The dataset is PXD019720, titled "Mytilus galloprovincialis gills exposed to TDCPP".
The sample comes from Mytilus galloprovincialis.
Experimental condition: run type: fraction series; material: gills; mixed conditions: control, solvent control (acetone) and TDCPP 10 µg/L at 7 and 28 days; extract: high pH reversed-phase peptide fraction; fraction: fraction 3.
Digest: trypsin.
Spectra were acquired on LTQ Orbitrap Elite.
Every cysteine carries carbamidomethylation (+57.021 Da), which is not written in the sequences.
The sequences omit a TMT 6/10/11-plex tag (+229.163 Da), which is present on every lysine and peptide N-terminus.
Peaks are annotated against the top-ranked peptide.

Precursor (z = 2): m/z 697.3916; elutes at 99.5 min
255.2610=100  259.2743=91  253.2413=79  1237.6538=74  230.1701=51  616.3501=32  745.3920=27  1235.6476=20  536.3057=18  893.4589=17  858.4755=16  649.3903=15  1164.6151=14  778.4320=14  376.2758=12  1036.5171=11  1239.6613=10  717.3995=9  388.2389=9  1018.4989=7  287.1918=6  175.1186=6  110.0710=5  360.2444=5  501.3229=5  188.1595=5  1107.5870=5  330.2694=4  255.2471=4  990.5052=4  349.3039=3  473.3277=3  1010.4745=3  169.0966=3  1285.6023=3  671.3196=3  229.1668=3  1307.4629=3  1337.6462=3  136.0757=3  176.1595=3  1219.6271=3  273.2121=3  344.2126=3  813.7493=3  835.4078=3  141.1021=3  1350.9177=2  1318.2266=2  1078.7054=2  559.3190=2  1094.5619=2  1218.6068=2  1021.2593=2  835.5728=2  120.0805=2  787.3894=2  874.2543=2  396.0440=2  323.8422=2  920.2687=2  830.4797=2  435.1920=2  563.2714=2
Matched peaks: 376.2758 -> y1 | 536.3057 -> y2 | 649.3903 -> y3 | 778.4320 -> y4 | 893.4589 -> y5 | 1107.5870 -> y7 | 287.1918 -> b1 | 388.2389 -> b2 | 501.3229 -> b3 | 616.3501 -> b4 | 745.3920 -> b5 | 858.4755 -> b6 | 1018.4989 -> b7 | 360.2444 -> a2 | 473.3277 -> a3 | 717.3995 -> a5 | 830.4797 -> a6 | 990.5052 -> a7 | 230.1701 -> cleaved tag
Best match: GTIDELCK
Reliability: 0.99
Modified residues: only the fixed ones | Precursor error: -0.1 ppm | Matched intensity: 34% | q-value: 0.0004 | Protein match: EF-hand domain-containing protein (MGAL_10B062388, A0A8B6FT81) | Order taken from the database: none